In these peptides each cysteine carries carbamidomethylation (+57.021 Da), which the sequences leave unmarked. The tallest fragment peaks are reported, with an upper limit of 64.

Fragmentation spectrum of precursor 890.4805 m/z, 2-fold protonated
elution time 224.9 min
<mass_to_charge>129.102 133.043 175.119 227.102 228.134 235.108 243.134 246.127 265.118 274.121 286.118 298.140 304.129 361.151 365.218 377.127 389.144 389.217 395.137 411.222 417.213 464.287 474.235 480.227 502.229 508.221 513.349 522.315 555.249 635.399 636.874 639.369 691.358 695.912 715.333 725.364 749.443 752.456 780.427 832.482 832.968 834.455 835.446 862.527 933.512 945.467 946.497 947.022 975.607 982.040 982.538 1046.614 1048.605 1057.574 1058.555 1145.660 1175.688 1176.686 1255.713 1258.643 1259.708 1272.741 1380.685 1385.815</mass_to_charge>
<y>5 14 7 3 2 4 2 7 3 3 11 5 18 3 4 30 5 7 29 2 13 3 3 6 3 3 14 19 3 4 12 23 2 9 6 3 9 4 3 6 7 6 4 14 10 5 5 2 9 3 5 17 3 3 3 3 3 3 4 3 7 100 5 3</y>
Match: FSCIPEAILNLPHLR [very high]
PTMs: only the fixed ones
Formula: C81H130N22O21S
Precursor error: -2.1 ppm
Share of listed intensity explained: 56%
Source protein: Leucine-rich repeat serine/threonine-protein kinase 2 (LRRK2, Q5S007)
Location: 1185-1199
Species: Homo sapiens
Ions assigned: y1 175.119; y4 522.315; y5 635.399; y6 749.443; y7 862.527; y8 975.607; y10 1175.688; y11 1272.741; y11++ 636.874; y12 1385.815; b2 235.108; b3 395.137; b4 508.221; b11 1258.643; y11-NH3 1255.713; b3-H2O 377.127; a4 480.227; PE internal 227.102; LN internal 228.134; CI-CO internal 246.127; CI internal 274.121; PEA internal 298.140; SCI internal 361.151; IPEA internal 411.222; imm(C(cam)) 133.043; y10 iso1 1176.686

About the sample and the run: Origin (species): Homo sapiens. Conditions of this sample: material: peripheral blood mononuclear cell nuclear extract; treatment: none (nuclear proteome); extract: nuclear extract, FASP digest; method: label-free, SAX fractionation; fraction: SAX pH 6. Enzyme: trypsin. Fragmentation by HCD.